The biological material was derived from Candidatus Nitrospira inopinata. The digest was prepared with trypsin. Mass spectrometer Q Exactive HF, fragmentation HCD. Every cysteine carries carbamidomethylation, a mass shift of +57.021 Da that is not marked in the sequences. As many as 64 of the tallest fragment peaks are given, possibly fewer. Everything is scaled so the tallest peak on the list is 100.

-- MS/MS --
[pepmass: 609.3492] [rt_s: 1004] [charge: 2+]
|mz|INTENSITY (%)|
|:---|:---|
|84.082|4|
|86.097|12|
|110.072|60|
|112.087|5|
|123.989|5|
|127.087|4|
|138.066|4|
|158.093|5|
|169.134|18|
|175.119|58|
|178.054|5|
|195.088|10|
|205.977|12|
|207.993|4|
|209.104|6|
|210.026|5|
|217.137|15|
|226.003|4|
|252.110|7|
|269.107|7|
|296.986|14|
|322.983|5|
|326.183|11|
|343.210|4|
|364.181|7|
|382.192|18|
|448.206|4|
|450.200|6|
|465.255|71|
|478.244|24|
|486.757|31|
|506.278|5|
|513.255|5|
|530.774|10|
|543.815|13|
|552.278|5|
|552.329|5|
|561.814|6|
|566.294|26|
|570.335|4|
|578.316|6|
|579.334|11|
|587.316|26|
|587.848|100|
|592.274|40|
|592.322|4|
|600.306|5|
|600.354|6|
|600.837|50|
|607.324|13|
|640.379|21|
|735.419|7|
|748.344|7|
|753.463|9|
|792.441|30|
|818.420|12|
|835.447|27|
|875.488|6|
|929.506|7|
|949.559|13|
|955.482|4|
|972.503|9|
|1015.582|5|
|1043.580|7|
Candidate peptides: {"(carb)-AHGRIPLSPAR": "likely"}
Observed mass: 1216.684 Da
Ions assigned: 175.12 y1+ | 343.21 y3+ | 640.38 y6+ | 753.46 y7+ | 552.33 y10++ | 252.11 b2+ | 578.32 b5+ | 875.49 b8+ | 1043.58 b10+ | 158.09 y1-NH3+ | 326.18 y3-NH3+ | 949.56 y9-NH3+ | 543.82 y10-NH3++ | 448.21 b4-NH3+ | 1015.58 a10+ | 600.84 parent-NH3++ | 86.10 imm. L/I | 110.07 imm. H | 112.09 imm. R-NH3